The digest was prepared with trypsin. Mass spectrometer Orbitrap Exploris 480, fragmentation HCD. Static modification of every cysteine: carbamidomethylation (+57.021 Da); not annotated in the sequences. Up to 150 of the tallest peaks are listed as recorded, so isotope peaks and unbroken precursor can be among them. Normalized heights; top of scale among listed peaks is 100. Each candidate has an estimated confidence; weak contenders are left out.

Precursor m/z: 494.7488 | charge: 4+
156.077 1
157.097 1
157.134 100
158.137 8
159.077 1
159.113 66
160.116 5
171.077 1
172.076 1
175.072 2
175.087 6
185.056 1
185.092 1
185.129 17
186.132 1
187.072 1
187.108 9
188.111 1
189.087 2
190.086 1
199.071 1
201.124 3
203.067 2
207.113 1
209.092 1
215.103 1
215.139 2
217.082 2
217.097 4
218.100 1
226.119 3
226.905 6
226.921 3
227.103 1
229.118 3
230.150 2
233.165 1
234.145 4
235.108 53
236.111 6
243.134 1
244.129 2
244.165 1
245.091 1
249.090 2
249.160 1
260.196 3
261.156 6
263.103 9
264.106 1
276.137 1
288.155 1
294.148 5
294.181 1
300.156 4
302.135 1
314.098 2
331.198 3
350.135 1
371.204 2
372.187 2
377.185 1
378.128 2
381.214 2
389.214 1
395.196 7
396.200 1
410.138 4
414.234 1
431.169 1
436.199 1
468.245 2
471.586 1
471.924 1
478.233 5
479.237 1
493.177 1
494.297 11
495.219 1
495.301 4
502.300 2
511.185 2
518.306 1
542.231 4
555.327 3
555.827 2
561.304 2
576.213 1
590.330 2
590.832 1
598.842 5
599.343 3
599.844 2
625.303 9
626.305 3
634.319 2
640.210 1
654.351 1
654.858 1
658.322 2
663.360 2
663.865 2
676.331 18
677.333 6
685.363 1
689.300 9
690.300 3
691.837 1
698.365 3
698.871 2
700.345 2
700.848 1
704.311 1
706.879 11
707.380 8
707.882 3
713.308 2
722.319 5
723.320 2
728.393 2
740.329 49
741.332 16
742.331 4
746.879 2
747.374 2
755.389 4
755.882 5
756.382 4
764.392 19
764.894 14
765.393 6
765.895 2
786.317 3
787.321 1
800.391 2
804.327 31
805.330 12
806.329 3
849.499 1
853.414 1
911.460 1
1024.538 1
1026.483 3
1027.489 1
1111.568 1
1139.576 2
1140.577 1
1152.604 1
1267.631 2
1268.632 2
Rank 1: SVDFDSESPRKPEIQNK
How sure: 99%
Modifications: none
Elemental formula: C84H134N24O31
Calculated monoisotopic mass: 1974.9647 Da
Mass error: +0.7 ppm
Share of listed intensity explained: 28%
Bond coverage: 11 of 16
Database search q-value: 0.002
Neutral mass: 1974.966 Da
Specificity: one end was not made by the enzyme
Order not fixed by the main ion series: S1-V2, P9-K11, P12-E13, N16-K17
Peaks accounted for:
m/z 159.113: a2
m/z 764.392: y13 2+
m/z 764.894: y13 2+ M+1
m/z 706.879: y12 2+
m/z 187.108: b2
m/z 707.380: y12 2+ M+1
m/z 261.156: y2
m/z 765.393: y13 2+ M+2
m/z 598.842: y10 2+
m/z 755.882: y13-NH3 2+
m/z 160.116: a2 M+1
m/z 755.389: y13-H2O 2+
m/z 756.382: y13-NH3 2+ M+1
m/z 555.327: y9 2+
m/z 599.343: y10 2+ M+1
m/z 707.882: y12 2+ M+2
m/z 698.365: y12-NH3 2+
m/z 378.128: int DFD
m/z 244.129: y2-NH3
m/z 728.393: y6
m/z 698.871: y12-NH3 2+ M+1
m/z 502.300: y4
m/z 372.187: y3-NH3
m/z 663.360: y11 2+
m/z 663.865: y11 2+ M+1
m/z 555.827: y9 2+ M+1
m/z 371.204: y3-H2O
m/z 765.895: y13 2+ M+3
m/z 590.330: y10-NH3 2+
m/z 599.844: y10 2+ M+2
m/z 468.245: int PEIQ
m/z 389.214: y3
m/z 654.858: y11-H2O 2+ M+1
m/z 590.832: y10-NH3 2+ M+1
m/z 302.135: b3
m/z 471.586: y12 3+
m/z 471.924: y12 3+ M+1
m/z 350.135: int FDS
m/z 188.111: b2 M+1
m/z 654.351: y11-H2O 2+